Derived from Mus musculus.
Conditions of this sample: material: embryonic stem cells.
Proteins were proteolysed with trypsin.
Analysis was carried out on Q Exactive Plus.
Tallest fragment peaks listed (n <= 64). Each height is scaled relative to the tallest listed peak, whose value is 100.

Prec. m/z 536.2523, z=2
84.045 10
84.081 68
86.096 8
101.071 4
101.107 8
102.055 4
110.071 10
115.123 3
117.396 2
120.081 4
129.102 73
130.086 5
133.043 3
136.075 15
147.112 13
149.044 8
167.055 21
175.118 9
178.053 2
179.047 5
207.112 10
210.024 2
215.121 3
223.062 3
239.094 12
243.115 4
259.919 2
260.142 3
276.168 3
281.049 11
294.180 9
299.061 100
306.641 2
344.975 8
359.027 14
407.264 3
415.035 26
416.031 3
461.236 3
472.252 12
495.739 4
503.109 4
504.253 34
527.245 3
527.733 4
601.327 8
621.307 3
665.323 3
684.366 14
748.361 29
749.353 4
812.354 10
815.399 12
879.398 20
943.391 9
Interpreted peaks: y(1) +R 175.118, y(2) +T 276.168, y(5) +EIM(ox) 665.323, y(6) +M(ox) 812.354, y(7) +M 943.391, b(2) +KM 260.142, y(5)-CH4SO 601.327, y(6)-CH4SO 748.361, y(7)-CH4SO 879.398, b(2)-NH3 243.115, a(1) 101.107, prec-CH4SO 2+ 504.253, prec-H2O 2+ 527.245, prec-NH3 2+ 527.733, imm. E-H2O 84.045, imm. K-NH3 84.081, imm. L/I 86.096, imm. E 102.055
Peptide call: KMM(ox)EIM(ox)TR
Conf.: strong
Could also be: nothing close
PTMs: oxidation on M3 and oxidation on M6; Formula: C42H78N12O14S3; Monoisotopic mass: 1070.4923 Da; Share of listed intensity explained: 35%; Bonds covered: 5 of 7; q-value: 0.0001; Measured neutral mass: 1070.490 Da; Stretches of unproven order: E4-M6